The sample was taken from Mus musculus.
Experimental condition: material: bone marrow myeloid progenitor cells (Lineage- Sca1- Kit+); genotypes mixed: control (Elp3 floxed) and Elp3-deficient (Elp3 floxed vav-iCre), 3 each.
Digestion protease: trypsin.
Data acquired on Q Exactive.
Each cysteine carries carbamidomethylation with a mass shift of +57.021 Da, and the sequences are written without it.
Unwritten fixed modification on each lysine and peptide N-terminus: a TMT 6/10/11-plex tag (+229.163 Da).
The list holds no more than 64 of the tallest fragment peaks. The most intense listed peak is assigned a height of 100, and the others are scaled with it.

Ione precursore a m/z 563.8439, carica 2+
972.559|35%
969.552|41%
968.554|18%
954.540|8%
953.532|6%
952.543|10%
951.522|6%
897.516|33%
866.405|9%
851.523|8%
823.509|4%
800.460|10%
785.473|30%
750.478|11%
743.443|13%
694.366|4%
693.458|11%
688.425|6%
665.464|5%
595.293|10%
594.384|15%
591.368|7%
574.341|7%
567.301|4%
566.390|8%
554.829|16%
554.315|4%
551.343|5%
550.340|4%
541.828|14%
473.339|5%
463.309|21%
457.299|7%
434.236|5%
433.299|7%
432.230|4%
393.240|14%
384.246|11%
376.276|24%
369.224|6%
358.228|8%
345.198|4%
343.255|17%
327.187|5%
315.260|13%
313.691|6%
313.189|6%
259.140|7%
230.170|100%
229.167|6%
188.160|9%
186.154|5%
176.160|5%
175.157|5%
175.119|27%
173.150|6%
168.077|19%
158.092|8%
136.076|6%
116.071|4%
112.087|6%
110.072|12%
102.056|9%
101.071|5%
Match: PGPIVGTTR (99%)
Chemical formula: C47[13C]4H88N13[15N]O14
Calculated mass: 1125.6709 Da
Precursor mass error: +2.1 ppm
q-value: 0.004
Taxon: Mus musculus
Precursor neutral mass: 1125.673 Da
Order not fixed by the main ion series: P3-I4
Ion assignments: 112.087: R-NH3 immonium, 158.092: y(1)-NH3, 175.119: y(1), 230.170: cleaved tag, 259.140: y(2)-NH3, 384.246: b(2), 434.236: y(4), 566.390: a(4), 594.384: b(4), 693.458: b(5), 743.443: y(7), 750.478: b(6), 800.460: y(8), 851.523: b(7)